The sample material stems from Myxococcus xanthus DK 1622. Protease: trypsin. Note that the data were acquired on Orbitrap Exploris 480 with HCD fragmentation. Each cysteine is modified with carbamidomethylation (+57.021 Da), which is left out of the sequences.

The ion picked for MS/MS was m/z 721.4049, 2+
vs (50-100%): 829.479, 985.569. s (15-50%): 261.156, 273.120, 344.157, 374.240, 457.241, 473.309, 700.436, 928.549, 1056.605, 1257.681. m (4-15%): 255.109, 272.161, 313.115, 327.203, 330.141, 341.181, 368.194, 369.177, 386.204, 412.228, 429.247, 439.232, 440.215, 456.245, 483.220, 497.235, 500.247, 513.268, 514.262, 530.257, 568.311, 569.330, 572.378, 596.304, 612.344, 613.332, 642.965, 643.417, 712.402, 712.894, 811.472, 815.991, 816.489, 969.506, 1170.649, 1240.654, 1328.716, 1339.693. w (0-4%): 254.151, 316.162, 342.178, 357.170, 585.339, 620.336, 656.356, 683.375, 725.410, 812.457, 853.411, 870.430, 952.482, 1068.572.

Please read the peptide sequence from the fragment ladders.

The neutral mass of the precursor (m/z 721.4049, 2+) is 1440.795 Da.

The y ions, taken from the C-terminus, build up from water plus a proton (19.018):
y2 261.156: +242.138 = maybe E + L/I, or K + N; order not shown
y3 374.240: +113.084 = L/I
y4 473.309: +99.069 = V
y5 572.378: +99.069 = V
y6 643.417: +71.039 = A
y7 700.436: +57.019 = G
y8 829.479: +129.043 = E
y9 928.549: +99.070 = V
y10 985.569: +57.020 = G
y11 1056.605: +71.036 = A
y12 1170.649: +114.044 = N
y13 1257.681: +87.032 = S
y14 1328.716: +71.035 = A
From the last y ion to the whole peptide (MH+): 113.09 = L/I

Here is the b series, read from the N-terminus and starting from a proton (1.007):
b? 272.161: +271.154 = a stretch of undetermined residues
b? 386.204: +114.043 = N
b? 457.241: +71.037 = A
b? 514.262: +57.021 = G
b? 613.332: +99.070 = V
b? 870.430: +257.098 = maybe A + W, or C(+57.02) + P, or E + Q; order not shown
b? 969.506: +99.076 = V
b? 1068.572: +99.066 = V
Difference between MH+ less water and the last b ion: 355.22 = a stretch of undetermined residues

These steps get as far as LASNAGVEGAVVL[242.138], leaving the gaps open. Any L could be I.

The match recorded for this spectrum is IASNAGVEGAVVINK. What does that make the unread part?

- NK: calculated 242.138, observed 242.138
The peptide's calculated mass is 1440.794 Da.

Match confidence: 99%
Ions assigned:
y10 985.57
y8 829.48
y7 700.44
y2 261.16
y11 1056.61
y3 374.24
y4 473.31
y13 1257.68
internal-ASNA 344.16
y9 928.55
internal-ASN 273.12
b5 457.24
y12 1170.65
parent-NH3 2+ 712.89
y5 572.38
b3 272.16
parent-H2O 2+ 712.40
b6-NH3 497.24
b7-NH3 596.30
b5-NH3 440.22
y14 1328.72
b4 386.20
b4-H2O 368.19
y8-H2O 811.47
b7 613.33
b4-NH3 369.18
y6 643.42
internal-SNAG 330.14
b11 969.51
a5 429.25
b5-H2O 439.23
y13-NH3 1240.65
b6 514.26
internal-VIN 327.20
internal-ASN-H2O 255.11
y13-H2O 2+ 620.34
b12 1068.57
b11-NH3 952.48
b10 870.43
y8-NH3 812.46
b3-H2O 254.15
internal-NAGV 342.18
y14-NH3 2+ 656.36
a7 585.34
b10-NH3 853.41